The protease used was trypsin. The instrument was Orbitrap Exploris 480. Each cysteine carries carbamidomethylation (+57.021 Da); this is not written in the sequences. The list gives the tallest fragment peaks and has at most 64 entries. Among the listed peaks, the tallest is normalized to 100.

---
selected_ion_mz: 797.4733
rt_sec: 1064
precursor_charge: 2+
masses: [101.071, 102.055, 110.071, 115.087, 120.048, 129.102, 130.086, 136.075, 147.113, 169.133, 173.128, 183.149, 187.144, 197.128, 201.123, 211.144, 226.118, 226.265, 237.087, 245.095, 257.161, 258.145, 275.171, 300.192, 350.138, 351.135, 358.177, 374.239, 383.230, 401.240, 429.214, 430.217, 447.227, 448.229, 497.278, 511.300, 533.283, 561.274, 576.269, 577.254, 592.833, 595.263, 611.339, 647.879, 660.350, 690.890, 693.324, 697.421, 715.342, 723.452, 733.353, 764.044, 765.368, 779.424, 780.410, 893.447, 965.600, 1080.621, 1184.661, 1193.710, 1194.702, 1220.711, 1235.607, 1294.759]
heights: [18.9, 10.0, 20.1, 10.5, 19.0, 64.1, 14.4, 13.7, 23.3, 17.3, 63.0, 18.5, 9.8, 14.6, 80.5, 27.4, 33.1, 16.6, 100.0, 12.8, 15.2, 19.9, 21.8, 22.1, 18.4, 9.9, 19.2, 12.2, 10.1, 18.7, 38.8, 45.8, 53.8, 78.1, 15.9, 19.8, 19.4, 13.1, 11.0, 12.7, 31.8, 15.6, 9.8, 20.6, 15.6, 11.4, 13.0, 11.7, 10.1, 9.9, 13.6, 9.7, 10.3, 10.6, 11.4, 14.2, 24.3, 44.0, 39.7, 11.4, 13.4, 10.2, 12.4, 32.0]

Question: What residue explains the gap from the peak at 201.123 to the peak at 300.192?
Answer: The interval measures 99.069 and matches valine (V), residue mass 99.068.

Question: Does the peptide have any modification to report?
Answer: No.

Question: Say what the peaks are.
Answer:
* 147.113 = y1 +K
* 275.171 = y2 +Q
* 374.239 = y3 +V
* 511.300 = y4 +H
* 723.452 = y6 +LV
* 965.600 = y9 +GGK
* 1080.621 = y10 +D
* 1193.710 = y11 +L
* 1294.759 = y12 +T
* 647.879 = y12^2
* 697.421 = y13^2 +V
* 201.123 = b2 +SI
* 300.192 = b3 +V
* 401.240 = b4 +T
* 1220.711 = b12
* 129.102 = y1-18
* 130.086 = y1-17
* 257.161 = y2-18
* 258.145 = y2-17
* 383.230 = b4-18
* 611.339 = b6-18
* 173.128 = a2
* 101.071 = immonium Q
* 110.071 = immonium H

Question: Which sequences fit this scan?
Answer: SIVTLDGGKLVHVQK
Estimated confidence: high, 99%

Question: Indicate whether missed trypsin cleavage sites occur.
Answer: The number of missed sites is 1: after K9.

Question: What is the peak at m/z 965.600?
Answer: The ion y9 accounts for m/z 965.600: the last 9 residues (GGKLVHVQK), charge 1+.

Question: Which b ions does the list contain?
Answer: b2, b3, b4 and b12.

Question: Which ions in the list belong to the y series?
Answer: y1, y2, y3, y4, y6, y9, y10, y11, y12 and y13.